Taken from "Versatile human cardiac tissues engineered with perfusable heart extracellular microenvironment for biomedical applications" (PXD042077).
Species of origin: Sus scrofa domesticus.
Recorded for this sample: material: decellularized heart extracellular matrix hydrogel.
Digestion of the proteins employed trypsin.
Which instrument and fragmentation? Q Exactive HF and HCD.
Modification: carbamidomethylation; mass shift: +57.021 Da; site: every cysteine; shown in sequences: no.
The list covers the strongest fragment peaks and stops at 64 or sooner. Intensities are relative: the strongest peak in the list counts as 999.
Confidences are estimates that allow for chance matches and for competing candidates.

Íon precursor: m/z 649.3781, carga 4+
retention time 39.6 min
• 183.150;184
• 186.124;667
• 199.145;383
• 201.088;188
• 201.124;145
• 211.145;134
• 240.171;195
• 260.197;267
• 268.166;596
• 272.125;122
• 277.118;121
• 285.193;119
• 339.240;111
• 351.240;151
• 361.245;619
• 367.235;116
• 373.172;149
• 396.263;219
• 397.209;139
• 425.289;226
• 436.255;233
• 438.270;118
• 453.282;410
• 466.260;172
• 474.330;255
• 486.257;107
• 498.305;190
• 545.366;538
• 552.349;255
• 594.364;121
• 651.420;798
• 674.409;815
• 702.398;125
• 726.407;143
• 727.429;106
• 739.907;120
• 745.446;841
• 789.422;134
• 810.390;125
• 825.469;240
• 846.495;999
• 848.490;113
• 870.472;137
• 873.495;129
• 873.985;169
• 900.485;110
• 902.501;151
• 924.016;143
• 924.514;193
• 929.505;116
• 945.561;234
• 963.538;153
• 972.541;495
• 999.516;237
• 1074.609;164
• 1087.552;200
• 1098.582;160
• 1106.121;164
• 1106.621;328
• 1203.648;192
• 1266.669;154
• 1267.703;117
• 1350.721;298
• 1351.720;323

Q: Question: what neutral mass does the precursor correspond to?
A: Neutral mass: 2593.483 Da; formula: (m/z − 1.00728) × 4.

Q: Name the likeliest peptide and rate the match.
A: VVGKPGIPTGPIKFEEVTAEAITLK
Est. probability: 0.99

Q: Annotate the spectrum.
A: 260.20 y2+, 361.25 y3+, 474.33 y4+, 545.37 y5+, 674.41 y6+, 745.45 y7+, 846.50 y8+, 945.56 y9+, 1074.61 y10+, 1203.65 y11+, 1350.72 y12+, 739.91 y13++, 873.50 y16++, 924.02 y17++, 972.54 y18++, 1106.12 y21++, 199.15 b2+, 651.42 b7+, 825.47 b16++, 963.54 y18-H2O++, 367.24 b4-NH3+, 183.15 internal-IP-CO, 186.12 internal-GK, 201.09 internal-AE, 201.12 internal-VT, 211.15 internal-IP, 268.17 internal-PGI, 272.13 internal-AEA, 277.12 internal-FE, 285.19 internal-VGK, 339.24 internal-PIK, 373.17 internal-TAEA, 396.26 internal-KPGI, 594.36 internal-PTGPIK, 924.51 y17++ isotope, 1106.62 y21++ isotope, 1351.72 y12+ isotope

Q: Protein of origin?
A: Titin (A0A480SN35), residues 14847 to 14871 (other genes whose proteins hold it: 19).

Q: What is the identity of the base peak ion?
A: The ion y8+ accounts for m/z 846.495: the last 8 residues (TAEAITLK), charge 1+.